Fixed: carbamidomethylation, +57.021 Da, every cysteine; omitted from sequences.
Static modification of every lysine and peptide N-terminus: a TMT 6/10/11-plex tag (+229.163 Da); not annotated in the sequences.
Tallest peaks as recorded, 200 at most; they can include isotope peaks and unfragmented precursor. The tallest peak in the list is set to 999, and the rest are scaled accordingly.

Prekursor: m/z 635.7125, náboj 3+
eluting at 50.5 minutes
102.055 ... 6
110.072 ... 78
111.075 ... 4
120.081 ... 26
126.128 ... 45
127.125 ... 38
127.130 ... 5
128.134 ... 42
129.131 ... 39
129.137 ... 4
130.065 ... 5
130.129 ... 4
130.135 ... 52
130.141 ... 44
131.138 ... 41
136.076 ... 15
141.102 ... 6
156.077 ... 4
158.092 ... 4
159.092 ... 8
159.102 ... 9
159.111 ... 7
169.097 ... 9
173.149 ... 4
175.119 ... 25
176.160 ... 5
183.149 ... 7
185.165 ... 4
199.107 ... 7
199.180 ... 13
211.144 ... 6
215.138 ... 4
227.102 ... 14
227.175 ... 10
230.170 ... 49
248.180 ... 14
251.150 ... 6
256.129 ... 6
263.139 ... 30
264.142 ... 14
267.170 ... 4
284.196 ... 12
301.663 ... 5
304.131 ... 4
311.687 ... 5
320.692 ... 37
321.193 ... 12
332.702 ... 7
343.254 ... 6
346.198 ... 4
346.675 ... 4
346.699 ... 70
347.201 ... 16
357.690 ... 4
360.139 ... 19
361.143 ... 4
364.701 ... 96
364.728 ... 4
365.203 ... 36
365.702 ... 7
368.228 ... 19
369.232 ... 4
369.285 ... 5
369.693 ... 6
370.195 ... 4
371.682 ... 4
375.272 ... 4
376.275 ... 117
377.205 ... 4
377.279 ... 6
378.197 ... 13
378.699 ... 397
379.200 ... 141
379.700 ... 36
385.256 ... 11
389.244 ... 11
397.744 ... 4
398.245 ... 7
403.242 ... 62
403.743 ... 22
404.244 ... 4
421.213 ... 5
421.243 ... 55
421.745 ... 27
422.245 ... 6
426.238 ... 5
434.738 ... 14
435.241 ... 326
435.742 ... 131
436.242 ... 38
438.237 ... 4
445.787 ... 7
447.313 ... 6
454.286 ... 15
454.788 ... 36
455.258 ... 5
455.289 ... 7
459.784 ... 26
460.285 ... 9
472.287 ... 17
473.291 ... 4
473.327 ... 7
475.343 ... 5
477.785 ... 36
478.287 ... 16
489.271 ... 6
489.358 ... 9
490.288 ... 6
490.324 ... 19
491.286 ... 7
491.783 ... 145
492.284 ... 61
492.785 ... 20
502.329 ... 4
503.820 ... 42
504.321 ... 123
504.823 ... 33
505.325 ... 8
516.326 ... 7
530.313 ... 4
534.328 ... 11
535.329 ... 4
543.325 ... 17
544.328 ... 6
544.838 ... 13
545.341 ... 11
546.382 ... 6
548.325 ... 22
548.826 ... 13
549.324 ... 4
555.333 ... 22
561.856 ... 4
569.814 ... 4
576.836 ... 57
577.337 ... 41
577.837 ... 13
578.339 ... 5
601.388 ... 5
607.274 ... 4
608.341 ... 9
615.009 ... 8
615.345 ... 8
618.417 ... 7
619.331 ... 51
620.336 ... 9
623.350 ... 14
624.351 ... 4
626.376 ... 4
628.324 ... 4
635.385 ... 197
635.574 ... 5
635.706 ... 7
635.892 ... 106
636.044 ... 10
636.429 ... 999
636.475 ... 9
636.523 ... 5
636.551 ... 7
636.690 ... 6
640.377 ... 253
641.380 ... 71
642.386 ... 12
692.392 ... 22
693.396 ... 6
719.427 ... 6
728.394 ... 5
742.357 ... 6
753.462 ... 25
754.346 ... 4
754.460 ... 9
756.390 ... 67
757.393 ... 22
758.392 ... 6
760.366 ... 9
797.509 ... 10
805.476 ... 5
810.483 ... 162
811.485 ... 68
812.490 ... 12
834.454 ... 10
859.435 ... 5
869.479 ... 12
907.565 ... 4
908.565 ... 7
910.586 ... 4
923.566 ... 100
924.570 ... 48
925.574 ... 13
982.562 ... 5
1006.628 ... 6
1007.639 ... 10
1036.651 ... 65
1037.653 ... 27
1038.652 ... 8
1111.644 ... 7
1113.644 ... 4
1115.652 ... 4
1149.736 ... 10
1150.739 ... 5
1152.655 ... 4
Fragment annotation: {"175.119": "y1", "385.256": "y3", "472.287": "y4", "543.325": "y5", "640.377": "y6", "320.692": "y6^2", "753.462": "y7", "810.483": "y8", "923.566": "y9", "1036.651": "y10", "1149.736": "y11", "377.205": "b1", "490.288": "b2", "619.331": "b3", "756.390": "b4", "378.699": "b4^2", "869.479": "b5", "435.241": "b5^2", "982.562": "b6", "491.783": "b6^2", "548.325": "b7^2", "1152.655": "b8", "576.836": "b8^2", "158.092": "y1-17", "368.228": "y3-17", "455.258": "y4-17", "623.350": "y6-17", "311.687": "y6-18^2", "555.333": "b3-64", "692.392": "b4-64", "369.693": "b4-18^2", "805.476": "b5-64", "426.238": "b5-18^2", "728.394": "a4", "635.706": "prec^3", "141.102": "internal-PA-28", "169.097": "internal-PA", "183.149": "internal-LP-28", "199.180": "internal-LL-28", "211.144": "internal-LP", "227.175": "internal-LL", "251.150": "internal-HL", "256.129": "internal-PAS", "284.196": "internal-LIG", "102.055": "immonium E", "110.072": "immonium H", "230.170": "whole tag", "126.128": "reporter ion", "127.125": "reporter ion", "127.130": "reporter ion", "128.134": "reporter ion", "129.131": "reporter ion", "129.137": "reporter ion", "130.129": "reporter ion", "130.135": "reporter ion", "130.141": "reporter ion", "131.138": "reporter ion", "111.075": "immonium H+i", "321.193": "y6^2+i", "369.232": "y3-17+i", "370.195": "b4-18^2+i", "379.200": "b4^2+i", "379.700": "b4^2+2i", "435.742": "b5^2+i", "436.242": "b5^2+2i", "473.291": "y4+i", "492.284": "b6^2+i", "492.785": "b6^2+2i", "544.328": "y5+i", "548.826": "b7^2+i", "549.324": "b7^2+2i", "577.337": "b8^2+i", "577.837": "b8^2+2i", "578.339": "b8^2+3i", "620.336": "b3+i", "624.351": "y6-17+i", "636.044": "prec^3+i", "641.380": "y6+i", "642.386": "y6+2i", "693.396": "b4-64+i", "754.460": "y7+i", "757.393": "b4+i", "758.392": "b4+2i", "811.485": "y8+i", "812.490": "y8+2i", "924.570": "y9+i", "925.574": "y9+2i", "1037.653": "y10+i", "1038.652": "y10+2i", "1150.739": "y11+i"}
First choice: M(ox)LEHLLIGLPASPLR
P(correct): 99%
Mods: oxidation on M1 | Matched intensity: 54% | Cleavages seen: 13 of 14 | Order not shown by the fragments: P13-L14

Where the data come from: The sample is from Oceanidesulfovibrio marinus. A sulfate-reducing bacterium isolated from deep-sea cold seep sediment was grown in sulfate-reducing medium with different added sulfur sources (sulfate, thiosulfate, sulfite, sulfide) or incubated in situ at a cold seep versus the laboratory, and its proteome was compared by TMT-labelled quantitative proteomics. The runs are high-pH reverse-phase fractions of a pooled TMT-labelled peptide mixture. Sample conditions: run type: fraction series; strain: CS1; material: cells. Protein digestion was performed with trypsin. The instrument was Q Exactive Plus, and the fragmentation method was HCD.